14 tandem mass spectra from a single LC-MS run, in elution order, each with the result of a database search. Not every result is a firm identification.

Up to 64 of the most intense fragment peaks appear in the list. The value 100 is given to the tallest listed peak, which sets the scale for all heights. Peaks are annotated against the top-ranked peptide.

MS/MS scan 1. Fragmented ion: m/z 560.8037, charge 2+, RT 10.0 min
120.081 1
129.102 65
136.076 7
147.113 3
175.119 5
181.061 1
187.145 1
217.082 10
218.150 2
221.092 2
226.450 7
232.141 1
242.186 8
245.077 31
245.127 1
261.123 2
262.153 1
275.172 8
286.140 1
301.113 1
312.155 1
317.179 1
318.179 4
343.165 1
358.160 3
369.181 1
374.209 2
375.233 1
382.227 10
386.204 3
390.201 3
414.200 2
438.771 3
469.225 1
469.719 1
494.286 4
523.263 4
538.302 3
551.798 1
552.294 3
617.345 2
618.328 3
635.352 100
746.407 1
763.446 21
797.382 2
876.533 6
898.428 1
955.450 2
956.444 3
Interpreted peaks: 136.076: imm(Y), 175.119: y1+, 217.082: a2+, 242.186: IK internal, 245.077: b2+, 245.127: y2-NH3+, 261.123: PY internal, 262.153: y2+, 318.179: y5++, 358.160: b3+, 374.209: PYI internal, 375.233: y3+, 382.227: y6++, 438.771: y7++, 469.225: b4-NH3+, 494.286: y8-H2O++, 538.302: y4+, 551.798: p-H2O++, 552.294: p-NH3++, 617.345: y5-H2O+, 618.328: y5-NH3+, 635.352: y5+, 763.446: y6+, 876.533: y7+
Shortlist:
  DEIKPYISR (99%)
PTMs: none | Theoretical neutral mass: 1119.5924 Da | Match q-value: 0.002 | Measured neutral mass: 1119.593 Da | Specificity: one end was not made by the enzyme

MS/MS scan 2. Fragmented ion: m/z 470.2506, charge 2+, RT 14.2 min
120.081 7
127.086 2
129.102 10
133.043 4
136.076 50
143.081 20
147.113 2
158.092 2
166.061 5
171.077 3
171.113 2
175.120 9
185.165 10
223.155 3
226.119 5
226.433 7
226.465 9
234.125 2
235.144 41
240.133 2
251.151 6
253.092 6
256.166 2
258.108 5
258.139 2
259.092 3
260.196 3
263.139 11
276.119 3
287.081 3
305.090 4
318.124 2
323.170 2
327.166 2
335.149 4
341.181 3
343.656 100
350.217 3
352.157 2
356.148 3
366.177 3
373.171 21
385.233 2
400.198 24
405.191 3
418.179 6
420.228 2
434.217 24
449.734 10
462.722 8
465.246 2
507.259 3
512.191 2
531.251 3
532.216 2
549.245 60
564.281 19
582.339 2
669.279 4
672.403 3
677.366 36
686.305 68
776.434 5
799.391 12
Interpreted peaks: 129.102: y1-H2O+, 133.043: imm(C(cam)), 136.076: imm(Y), 147.113: y1+, 235.144: a2+, 260.196: y2+, 263.139: b2+, 287.081: GSC(cam)-H2O internal, 305.090: GSC(cam) internal, 418.179: IGSC(cam) internal, 420.228: y3+, 507.259: y4+, 564.281: y5+, 677.366: y6+, 776.434: y7+
Shortlist:
  YVIGSC(cam)IK (98%)
PTMs: carbamidomethylation on C6 | Theoretical neutral mass: 938.4895 Da | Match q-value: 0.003 | Measured neutral mass: 938.487 Da | Specificity: one end was not made by the enzyme

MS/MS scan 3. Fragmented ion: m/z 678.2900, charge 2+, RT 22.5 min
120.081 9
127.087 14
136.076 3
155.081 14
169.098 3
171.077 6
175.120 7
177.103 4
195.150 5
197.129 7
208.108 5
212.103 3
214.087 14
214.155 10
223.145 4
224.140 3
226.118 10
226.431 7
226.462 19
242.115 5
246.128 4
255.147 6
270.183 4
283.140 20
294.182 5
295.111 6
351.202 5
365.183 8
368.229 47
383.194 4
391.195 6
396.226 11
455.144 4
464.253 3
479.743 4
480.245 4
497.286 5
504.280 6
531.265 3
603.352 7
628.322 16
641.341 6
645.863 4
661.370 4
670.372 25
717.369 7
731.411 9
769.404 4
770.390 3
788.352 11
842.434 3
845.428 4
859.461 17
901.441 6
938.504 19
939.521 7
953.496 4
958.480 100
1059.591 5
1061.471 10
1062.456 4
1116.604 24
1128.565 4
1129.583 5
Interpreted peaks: 120.081: imm(F), 175.120: y1+, 295.111: b2+, 455.144: b3+, 531.265: y5+, 628.322: y6+, 788.352: y7+, 901.441: y8+, 1061.471: y9+
Shortlist:
  FM(ox)C(cam)IC(cam)PPGMAR (90%)
PTMs: oxidation on M2, carbamidomethylation on C3 and carbamidomethylation on C5 | Theoretical neutral mass: 1354.5654 Da | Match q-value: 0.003 | Measured neutral mass: 1354.565 Da | Specificity: one end was not made by the enzyme

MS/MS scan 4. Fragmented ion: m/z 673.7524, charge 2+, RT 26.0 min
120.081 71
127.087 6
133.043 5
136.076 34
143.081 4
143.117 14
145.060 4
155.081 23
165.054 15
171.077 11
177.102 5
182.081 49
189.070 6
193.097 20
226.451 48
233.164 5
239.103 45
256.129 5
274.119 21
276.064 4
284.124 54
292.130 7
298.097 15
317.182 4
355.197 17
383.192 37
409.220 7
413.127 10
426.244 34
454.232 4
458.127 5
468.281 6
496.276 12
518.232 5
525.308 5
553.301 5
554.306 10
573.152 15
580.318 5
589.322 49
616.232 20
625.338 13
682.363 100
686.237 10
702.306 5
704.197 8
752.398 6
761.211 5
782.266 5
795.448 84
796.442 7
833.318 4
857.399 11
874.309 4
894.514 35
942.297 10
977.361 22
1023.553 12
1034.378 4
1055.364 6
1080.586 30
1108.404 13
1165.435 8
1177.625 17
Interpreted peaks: 120.081: imm(F), 133.043: imm(C(cam)), 136.076: imm(Y), 145.060: b2+, 182.081: y1+, 239.103: y2+, 274.119: b3-H2O+, 292.130: b3+, 413.127: HC(cam)D internal, 458.127: C(cam)HC(cam) internal, 573.152: C(cam)HC(cam)D internal, 702.306: b6+, 782.266: y6+, 942.297: y7+, 977.361: b8+, 1055.364: y8+, 1108.404: b9+, 1165.435: b10+
Shortlist:
  GSFIC(cam)HC(cam)DMGY (99%)
PTMs: carbamidomethylation on C5 and carbamidomethylation on C7 | Theoretical neutral mass: 1345.4890 Da | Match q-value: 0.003 | Measured neutral mass: 1345.490 Da | Specificity: one end was not made by the enzyme

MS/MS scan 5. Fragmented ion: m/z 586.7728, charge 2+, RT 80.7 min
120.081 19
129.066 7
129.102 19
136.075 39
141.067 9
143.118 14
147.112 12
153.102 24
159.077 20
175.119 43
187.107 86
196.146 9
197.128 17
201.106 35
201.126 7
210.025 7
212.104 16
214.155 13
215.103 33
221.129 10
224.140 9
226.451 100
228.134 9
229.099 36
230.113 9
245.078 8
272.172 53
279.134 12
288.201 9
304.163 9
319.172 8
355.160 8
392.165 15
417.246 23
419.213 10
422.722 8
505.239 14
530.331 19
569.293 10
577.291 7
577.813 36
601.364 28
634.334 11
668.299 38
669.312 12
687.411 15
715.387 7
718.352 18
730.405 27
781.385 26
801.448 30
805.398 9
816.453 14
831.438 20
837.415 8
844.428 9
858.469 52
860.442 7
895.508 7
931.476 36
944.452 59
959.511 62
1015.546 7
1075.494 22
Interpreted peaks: 136.075: imm(Y), 175.119: y1+, 201.106: a2+, 229.099: b2+, 319.172: y3+, 392.165: b3+, 505.239: b4+, 668.299: b5+, 781.385: y7+, 944.452: y8+, 1075.494: y9+
Shortlist:
  PMYIYGEGSR (99%)
PTMs: none | Theoretical neutral mass: 1171.5332 Da | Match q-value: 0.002 | Measured neutral mass: 1171.531 Da

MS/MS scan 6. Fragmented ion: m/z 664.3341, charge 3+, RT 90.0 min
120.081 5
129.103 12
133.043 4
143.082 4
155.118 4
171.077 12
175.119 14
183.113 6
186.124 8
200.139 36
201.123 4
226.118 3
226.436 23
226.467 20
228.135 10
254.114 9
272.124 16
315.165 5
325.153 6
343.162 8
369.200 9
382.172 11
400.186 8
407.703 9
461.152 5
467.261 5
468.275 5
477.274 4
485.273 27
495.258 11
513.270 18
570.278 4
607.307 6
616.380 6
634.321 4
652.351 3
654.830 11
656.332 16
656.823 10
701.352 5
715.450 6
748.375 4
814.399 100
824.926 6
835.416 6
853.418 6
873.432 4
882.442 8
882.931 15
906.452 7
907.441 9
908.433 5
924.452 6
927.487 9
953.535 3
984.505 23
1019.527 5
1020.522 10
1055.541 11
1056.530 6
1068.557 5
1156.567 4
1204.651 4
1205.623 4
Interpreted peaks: 120.081: imm(F), 175.119: y1+, 200.139: a2+, 226.118: AT(-h2o)A internal, 228.135: b2+, 315.165: a3+, 325.153: b3-H2O+, 343.162: b3+, 461.152: DSEE internal, 570.278: b11-NH3++, 634.321: y6+, 652.351: y13++, 748.375: y7+, 824.926: y16++, 835.416: y8+, 873.432: y17-H2O++, 882.442: y17++, 906.452: y9+, 1019.527: y10+, 1156.567: b11+, 1204.651: y12+
Shortlist:
  NIDSEEVGKIASNSAT(-h2o)AFR (50%)
  NIDSEEVGKIASNS(-h2o)ATAFR (30%)
Measured neutral mass: 1989.980 Da

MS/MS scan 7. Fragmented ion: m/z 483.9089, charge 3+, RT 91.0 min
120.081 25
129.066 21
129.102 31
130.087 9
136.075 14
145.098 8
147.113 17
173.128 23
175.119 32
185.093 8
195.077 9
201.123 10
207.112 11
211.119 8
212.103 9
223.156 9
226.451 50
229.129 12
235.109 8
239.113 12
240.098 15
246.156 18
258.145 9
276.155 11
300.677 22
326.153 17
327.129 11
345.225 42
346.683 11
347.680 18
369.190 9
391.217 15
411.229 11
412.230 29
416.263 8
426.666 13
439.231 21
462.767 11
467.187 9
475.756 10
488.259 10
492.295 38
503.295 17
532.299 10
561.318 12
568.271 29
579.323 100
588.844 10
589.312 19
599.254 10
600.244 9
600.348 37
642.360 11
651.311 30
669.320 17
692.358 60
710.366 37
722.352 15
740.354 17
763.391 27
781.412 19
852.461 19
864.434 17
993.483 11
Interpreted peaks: 120.081: imm(F), 173.128: SL-CO internal, 175.119: y1+, 201.123: SL internal, 207.112: SF-CO internal, 229.129: a2+, 235.109: SF internal, 239.113: b2-H2O+, 240.098: b2-NH3+, 246.156: y2+, 327.129: b3-NH3+, 345.225: y3+, 346.683: y6-H2O++, 439.231: b4-H2O+, 492.295: y4+, 561.318: y5-H2O+, 568.271: b5-H2O+, 579.323: y5+, 651.311: b6-H2O+, 669.320: b6+, 692.358: y6-H2O+, 710.366: y6+, 722.352: b7-H2O+, 740.354: b7+, 763.391: y7-H2O+, 864.434: y8+, 993.483: y9+
Shortlist:
  QQSLET(-h2o)AMSFVAR (80%)
Measured neutral mass: 1448.705 Da

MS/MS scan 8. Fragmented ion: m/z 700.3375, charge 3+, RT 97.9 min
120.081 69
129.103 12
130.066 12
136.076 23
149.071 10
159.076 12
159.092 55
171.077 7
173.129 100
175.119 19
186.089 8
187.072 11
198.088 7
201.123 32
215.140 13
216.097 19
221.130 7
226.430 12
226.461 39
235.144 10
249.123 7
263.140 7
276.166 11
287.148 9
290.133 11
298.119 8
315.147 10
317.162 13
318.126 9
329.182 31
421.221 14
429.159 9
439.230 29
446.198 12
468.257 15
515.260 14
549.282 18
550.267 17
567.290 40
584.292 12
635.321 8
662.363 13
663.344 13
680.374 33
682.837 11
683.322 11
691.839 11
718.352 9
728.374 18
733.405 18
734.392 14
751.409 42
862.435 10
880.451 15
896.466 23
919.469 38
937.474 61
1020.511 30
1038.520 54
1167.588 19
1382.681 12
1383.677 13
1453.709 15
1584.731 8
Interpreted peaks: 120.081: imm(F), 136.076: imm(Y), 159.076: GT internal, 159.092: imm(W), 173.129: a2+, 175.119: y1+, 186.089: AGG internal, 187.072: GE internal, 198.088: GGT-H2O internal, 201.123: b2+, 216.097: GGT internal, 221.130: TF-CO internal, 249.123: TF internal, 276.166: y2+, 287.148: QW-CO internal, 290.133: WM-CO internal, 315.147: QW internal, 318.126: WM internal, 329.182: b3+, 421.221: y3-H2O+, 439.230: y3+, 515.260: b4+, 549.282: y4-H2O+, 550.267: y4-NH3+, 567.290: y4+, 584.292: y10++, 662.363: y5-H2O+, 663.344: y5-NH3+, 680.374: y5+, 682.837: y13-H2O++, 683.322: y13-NH3++, 691.839: y13++, 718.352: y14-H2O++, 733.405: y6-H2O+, 751.409: y6+, 862.435: y7-H2O+, 880.451: y7+, 919.469: y8-H2O+, 937.474: y8+, 1020.511: y9+, 1167.588: y10+, 1382.681: y13+, 1383.677: y13+ M+1, 1453.709: y14+
Shortlist:
  SLQWMAGGTFT(-h2o)GEALQYTR (55%)
  SLQWMAGGT(-h2o)FTGEALQYTR (20%)
Measured neutral mass: 2097.991 Da

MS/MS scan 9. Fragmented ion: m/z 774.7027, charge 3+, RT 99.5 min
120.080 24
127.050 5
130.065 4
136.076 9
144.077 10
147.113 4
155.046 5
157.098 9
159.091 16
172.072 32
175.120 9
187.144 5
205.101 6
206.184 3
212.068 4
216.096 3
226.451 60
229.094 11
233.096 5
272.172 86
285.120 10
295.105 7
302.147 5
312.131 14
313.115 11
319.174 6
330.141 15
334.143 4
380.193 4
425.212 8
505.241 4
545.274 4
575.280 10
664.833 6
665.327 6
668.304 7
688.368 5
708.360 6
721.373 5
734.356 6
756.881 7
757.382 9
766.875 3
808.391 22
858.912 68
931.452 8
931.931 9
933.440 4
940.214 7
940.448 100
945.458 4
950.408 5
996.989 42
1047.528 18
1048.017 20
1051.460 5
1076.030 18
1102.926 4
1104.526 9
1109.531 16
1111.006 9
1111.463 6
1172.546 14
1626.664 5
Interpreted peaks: 136.076: imm(Y), 144.077: a2+, 155.046: b2-NH3+, 172.072: b2+, 175.120: y1+, 212.068: b3-NH3+, 216.096: y4-NH3++, 229.094: b3+, 302.147: y3-NH3+, 312.131: b4-H2O+, 313.115: b4-NH3+, 319.174: y3+, 330.141: b4+, 425.212: b5-H2O+, 505.241: y5+, 664.833: y11++, 668.304: y6+, 721.373: y12++, 756.881: y13++, 757.382: y13++ M+1, 808.391: y14++, 858.912: y15++, 931.452: y16-H2O++, 931.931: y16-NH3++, 940.448: y16++, 996.989: y17++, 1047.528: y18++, 1076.030: y19++, 1104.526: y20++, 1172.546: y10+
Shortlist:
  NGGTLYTCALRPMYIYGEGSR (99%)
PTMs: none | Theoretical neutral mass: 2321.0933 Da | Measured neutral mass: 2321.086 Da

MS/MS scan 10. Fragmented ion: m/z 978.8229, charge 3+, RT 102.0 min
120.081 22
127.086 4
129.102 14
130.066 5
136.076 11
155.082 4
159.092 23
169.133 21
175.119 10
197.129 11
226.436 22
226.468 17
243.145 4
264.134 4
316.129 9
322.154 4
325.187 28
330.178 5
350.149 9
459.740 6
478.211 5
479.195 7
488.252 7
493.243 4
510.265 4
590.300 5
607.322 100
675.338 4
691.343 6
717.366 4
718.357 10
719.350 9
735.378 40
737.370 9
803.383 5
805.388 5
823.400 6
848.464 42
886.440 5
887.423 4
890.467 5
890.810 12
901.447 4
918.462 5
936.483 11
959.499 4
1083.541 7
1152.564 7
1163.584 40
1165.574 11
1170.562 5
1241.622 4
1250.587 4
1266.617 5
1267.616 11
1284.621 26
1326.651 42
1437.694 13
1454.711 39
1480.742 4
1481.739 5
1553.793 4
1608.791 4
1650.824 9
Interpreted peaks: 120.081: imm(F), 136.076: imm(Y), 159.092: imm(W), 169.133: PV-CO internal, 175.119: y1+, 197.129: PV internal, 243.145: b2+, 316.129: WE internal, 322.154: YW-CO internal, 325.187: PVQ internal, 330.178: b3+, 350.149: YW internal, 459.740: b9-H2O++, 478.211: QYW internal, 479.195: YWE internal, 488.252: PVQY internal, 493.243: b4+, 510.265: y4+, 590.300: y5-NH3+, 607.322: y5+, 691.343: b13++, 717.366: y6-H2O+, 718.357: b7-H2O+, 719.350: b7-NH3+, 735.378: y6+, 805.388: b8-H2O+, 823.400: b8+, 848.464: y7+, 886.440: b16++, 918.462: b9-H2O+, 936.483: b9+, 959.499: y8-H2O+, 1083.541: b10+, 1152.564: b11-H2O+, 1163.584: y9+, 1170.562: b11+, 1266.617: b12-H2O+, 1267.616: b12-NH3+, 1284.621: b12+, 1326.651: y10+, 1437.694: y11-NH3+, 1454.711: y11+, 1480.742: b14+, 1481.739: b14+ M+1, 1553.793: y12+, 1608.791: b15+, 1650.824: y13+
Shortlist:
  (carb)-KASYSGVSLFSNPVQYWEIQPSTFR (65%)
Measured neutral mass: 2933.447 Da

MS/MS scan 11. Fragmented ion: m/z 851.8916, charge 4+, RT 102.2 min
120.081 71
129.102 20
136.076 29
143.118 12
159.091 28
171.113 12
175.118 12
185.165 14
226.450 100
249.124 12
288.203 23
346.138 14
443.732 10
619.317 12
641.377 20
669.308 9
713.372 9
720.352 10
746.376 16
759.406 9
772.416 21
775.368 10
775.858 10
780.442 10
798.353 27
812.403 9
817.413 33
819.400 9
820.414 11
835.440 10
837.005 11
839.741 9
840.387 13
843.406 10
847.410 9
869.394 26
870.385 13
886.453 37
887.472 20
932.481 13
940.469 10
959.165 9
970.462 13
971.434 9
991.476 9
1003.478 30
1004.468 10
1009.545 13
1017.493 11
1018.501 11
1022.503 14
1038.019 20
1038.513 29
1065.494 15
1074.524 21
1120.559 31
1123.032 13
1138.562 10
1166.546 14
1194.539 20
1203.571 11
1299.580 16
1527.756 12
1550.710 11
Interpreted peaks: 120.081: imm(F), 136.076: imm(Y), 175.118: y1+, 443.732: b8++, 641.377: b6+, 669.308: y5+, 772.416: b7+, 775.368: y13++, 798.353: y6+, 840.387: y22+++, 847.410: p-H2O++++, 869.394: y7+, 886.453: b8+, 991.476: y17++, 1017.493: b9+, 1018.501: b9+ M+1, 1074.524: b10+, 1194.539: y21++, 1299.580: y11+
Shortlist:
  IRVGQSMNMGSDFDVFAHITNNTAEEYVCR (90%)
PTMs: none | Theoretical neutral mass: 3403.5384 Da | Measured neutral mass: 3403.537 Da

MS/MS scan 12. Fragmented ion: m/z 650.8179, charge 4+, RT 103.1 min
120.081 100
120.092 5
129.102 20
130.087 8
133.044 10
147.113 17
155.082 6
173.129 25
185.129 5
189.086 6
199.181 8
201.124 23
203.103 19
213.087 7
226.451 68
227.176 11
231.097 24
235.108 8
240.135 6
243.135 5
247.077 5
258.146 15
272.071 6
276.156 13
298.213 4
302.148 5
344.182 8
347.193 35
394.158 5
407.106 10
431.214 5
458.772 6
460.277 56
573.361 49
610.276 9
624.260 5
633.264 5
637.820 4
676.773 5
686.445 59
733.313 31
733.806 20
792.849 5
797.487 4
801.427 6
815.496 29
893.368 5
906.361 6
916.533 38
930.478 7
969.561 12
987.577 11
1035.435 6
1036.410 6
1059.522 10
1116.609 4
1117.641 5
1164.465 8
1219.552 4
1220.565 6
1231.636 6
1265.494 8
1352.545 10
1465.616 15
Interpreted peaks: 120.081: imm(F), 129.102: y1-H2O+, 130.087: y1-NH3+, 133.044: imm(C(cam)), 147.113: y1+, 173.129: a2+, 185.129: LA internal, 189.086: ST internal, 199.181: LI-CO internal, 201.124: b2+, 203.103: TE-CO internal, 213.087: TE-H2O internal, 227.176: LI internal, 231.097: TE internal, 243.135: LE internal, 247.077: MD internal, 258.146: y2-H2O+, 276.156: y2+, 298.213: ILA internal, 344.182: TEL internal, 347.193: y3+, 407.106: C(cam)MD internal, 431.214: b4+, 458.772: y8++, 460.277: y4+, 573.361: y5+, 610.276: b10++, 686.445: y6+, 733.313: b12++, 815.496: y7+, 916.533: y8+, 930.478: b8+, 969.561: y9-H2O+, 987.577: y9+, 1059.522: b9+, 1219.552: b10+, 1220.565: b10+ M+1, 1465.616: b12+
Shortlist:
  ISTEEKLEEC(cam)MDFATELILAEK isolated at M+1 (99%)
PTMs: carbamidomethylation on C10 | Theoretical neutral mass: 2598.2445 Da | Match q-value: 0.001 | Measured neutral mass: 2599.242 Da (M+1 peak)

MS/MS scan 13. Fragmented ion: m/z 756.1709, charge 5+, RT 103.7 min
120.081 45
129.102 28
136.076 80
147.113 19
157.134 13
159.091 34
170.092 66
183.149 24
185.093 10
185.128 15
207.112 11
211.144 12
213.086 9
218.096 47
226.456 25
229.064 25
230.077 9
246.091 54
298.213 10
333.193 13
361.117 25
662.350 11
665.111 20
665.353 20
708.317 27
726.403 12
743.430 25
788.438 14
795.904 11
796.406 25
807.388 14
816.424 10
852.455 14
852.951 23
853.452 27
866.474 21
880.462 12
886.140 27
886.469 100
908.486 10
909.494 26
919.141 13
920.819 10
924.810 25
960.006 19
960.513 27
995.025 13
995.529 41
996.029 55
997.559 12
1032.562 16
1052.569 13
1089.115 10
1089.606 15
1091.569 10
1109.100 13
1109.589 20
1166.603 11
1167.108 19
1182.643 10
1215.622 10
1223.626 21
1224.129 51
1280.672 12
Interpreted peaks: 120.081: imm(F), 129.102: y1-H2O+, 136.076: imm(Y), 147.113: y1+, 159.091: imm(W), 726.403: y19+++, 743.430: y7+, 788.438: y20+++, 866.474: y22+++, 920.819: y23+++, 1032.562: y18++, 1089.115: y19++
Shortlist:
  GTC(cam)NYYANAYSFWLATIERSEMFKKPTPSTLK isolated at M+2 (25%)
  GTC(cam)NYYAN(deam)AYSFWLATIERSEMFKKPTPSTLK isolated at M+1 (15%)
  GTC(cam)N(deam)YYANAYSFWLATIERSEMFKKPTPSTLK isolated at M+1 (15%)
Measured neutral mass: 3775.818 Da (M+2 peak)

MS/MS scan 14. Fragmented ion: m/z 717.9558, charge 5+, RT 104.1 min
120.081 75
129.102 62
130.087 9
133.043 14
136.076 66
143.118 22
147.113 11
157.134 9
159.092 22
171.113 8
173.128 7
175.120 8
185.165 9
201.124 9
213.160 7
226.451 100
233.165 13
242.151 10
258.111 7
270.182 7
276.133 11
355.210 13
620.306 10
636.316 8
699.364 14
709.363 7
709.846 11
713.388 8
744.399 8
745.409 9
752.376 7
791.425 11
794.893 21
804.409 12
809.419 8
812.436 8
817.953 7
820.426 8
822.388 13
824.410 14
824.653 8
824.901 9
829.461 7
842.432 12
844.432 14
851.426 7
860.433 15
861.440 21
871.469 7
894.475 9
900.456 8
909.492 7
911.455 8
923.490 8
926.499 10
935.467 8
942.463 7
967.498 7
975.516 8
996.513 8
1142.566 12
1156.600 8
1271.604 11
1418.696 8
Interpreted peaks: 120.081: imm(F), 129.102: y1-H2O+, 130.087: y1-NH3+, 133.043: imm(C(cam)), 136.076: imm(Y), 147.113: y1+, 201.124: y2-NH3+, 270.182: LVG internal, 276.133: b2+, 355.210: y3+, 620.306: b6+, 636.316: y11++, 699.364: y6+, 709.846: y12++, 794.893: y14++, 812.436: y7+, 822.388: b8+, 844.432: y15++, 926.499: y8+, 935.467: b9+, 1142.566: y10+, 1271.604: y11+, 1418.696: y12+
Shortlist:
  FQSSAVMALQ(deam)EAREAYLVGLFEDTNLC(cam)AIHAK isolated at M+2 (50%)
  FQSSAVMALQEAREAYLVGLFEDTNLC(cam)AIHAK isolated at M+3 (40%)
Measured neutral mass: 3584.743 Da (M+2 peak)

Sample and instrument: Taxonomy: Homo sapiens. The enzyme used for digestion was trypsin. Spectrometer: Orbitrap Exploris 480.